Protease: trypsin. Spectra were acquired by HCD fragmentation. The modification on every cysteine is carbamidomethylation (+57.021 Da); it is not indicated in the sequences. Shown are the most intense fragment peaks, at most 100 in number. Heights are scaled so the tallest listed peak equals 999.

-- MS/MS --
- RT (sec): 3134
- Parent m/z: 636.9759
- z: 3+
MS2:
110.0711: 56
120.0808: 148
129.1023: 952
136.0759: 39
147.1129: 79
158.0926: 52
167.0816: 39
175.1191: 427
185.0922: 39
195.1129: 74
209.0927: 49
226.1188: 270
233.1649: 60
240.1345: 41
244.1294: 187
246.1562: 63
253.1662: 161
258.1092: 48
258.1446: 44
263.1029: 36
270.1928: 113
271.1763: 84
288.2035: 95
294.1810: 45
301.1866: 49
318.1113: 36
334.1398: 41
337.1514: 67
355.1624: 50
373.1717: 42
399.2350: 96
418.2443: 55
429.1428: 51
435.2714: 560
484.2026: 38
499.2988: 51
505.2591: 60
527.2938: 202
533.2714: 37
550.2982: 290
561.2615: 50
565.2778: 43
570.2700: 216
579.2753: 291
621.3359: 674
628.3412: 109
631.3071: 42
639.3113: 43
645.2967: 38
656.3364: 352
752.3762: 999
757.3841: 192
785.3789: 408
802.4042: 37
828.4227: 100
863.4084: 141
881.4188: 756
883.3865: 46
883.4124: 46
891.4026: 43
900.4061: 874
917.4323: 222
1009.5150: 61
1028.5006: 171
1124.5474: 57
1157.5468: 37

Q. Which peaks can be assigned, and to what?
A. 752.3762: y6, 900.4061: b7, 881.4188: y7, 621.3359: y5, 435.2714: y3, 175.1191: y1, 785.3789: b6, 656.3364: b5, 579.2753: b9++, 550.2982: y4, 570.2700: b9-H2O++, 527.2938: b4, 757.3841: a6, 244.1294: int(DK), 1028.5006: b8, 253.1662: b2-NH3, 120.0808: Imm-F, 863.4084: y7-H2O, 270.1928: b2, 628.3412: a5, 399.2350: b3, 288.2035: y2, 271.1763: y2-NH3, 1009.5150: y8, 505.2591: y8++, 1124.5474: y9, 418.2443: y3-NH3, 158.0926: y1-NH3, 499.2988: a4, 355.1624: int(EDK-H2O), 258.1092: int(EQ), 883.3865: b7-NH3, 258.1446: int(KE), 639.3113: b5-NH3, 373.1717: int(EDK), 240.1345: int(KE-H2O), 334.1398: int(ADF), 533.2714: y4-NH3, 1157.5468: b9, 318.1113: int(MAD), 263.1029: int(DF)

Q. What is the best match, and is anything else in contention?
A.
  LREQEEDKEMADFLR (prob. 0.99)